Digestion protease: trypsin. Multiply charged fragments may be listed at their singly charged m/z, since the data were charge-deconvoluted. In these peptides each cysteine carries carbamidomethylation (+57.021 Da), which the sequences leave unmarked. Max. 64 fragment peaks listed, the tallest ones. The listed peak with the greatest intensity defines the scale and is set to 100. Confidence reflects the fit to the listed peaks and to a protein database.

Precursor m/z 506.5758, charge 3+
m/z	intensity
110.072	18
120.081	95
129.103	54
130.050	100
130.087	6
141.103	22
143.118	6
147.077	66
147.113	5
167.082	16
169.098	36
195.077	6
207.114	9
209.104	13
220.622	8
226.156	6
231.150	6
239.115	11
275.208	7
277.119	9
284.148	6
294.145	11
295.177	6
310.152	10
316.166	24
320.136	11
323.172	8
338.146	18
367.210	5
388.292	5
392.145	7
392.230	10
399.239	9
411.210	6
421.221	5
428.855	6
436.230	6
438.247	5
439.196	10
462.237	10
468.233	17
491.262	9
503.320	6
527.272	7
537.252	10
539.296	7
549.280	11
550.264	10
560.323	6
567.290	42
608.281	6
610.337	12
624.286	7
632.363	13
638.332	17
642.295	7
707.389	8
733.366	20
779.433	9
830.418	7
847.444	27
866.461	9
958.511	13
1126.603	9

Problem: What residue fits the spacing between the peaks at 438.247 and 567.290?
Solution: The gap is 129.043, which matches glutamate (E), residue mass 129.043.

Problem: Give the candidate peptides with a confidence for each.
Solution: KTHAEPS[Phospho]PKPAFQ 99%

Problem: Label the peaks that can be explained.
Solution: imm H 110.072, imm F 120.081, y1-NH3 130.050, int(PA-CO) 141.103, y1 147.077, int(PA) 169.098, int(HA) 209.104, int(PK) 226.156, int(TH) 239.115, y2-NH3 277.119, b5^2 284.148, y2 294.145, int(THA) 310.152, int(PAF) 316.166, int(HAE-H2O) 320.136, int(HAE) 338.146, b3 367.210, b4-NH3 421.221, b4 438.247, int(THAE) 439.196, y4 462.237, y10-H3PO4^2 527.272, a5 539.296, b5-H2O 549.280, b5-NH3 550.264, b5 567.290, b7-H3PO4 733.366, b8-H3PO4 830.418, b9-H3PO4 958.511, b11-H3PO4 1126.603

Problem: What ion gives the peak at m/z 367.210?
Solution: The ion at m/z 367.210 is b3, corresponding to the first 3 residues (KTH), charge 1+.

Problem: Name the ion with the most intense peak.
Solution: m/z 130.050 is due to y1-NH3, that is, the last residue (Q), charge 1+ after loss of ammonia.

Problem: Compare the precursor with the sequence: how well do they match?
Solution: The error is -1.3 ppm, given a calculated m/z of 506.5765.

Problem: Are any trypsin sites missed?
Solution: The enzyme failed to cut after K1, giving a count of 1.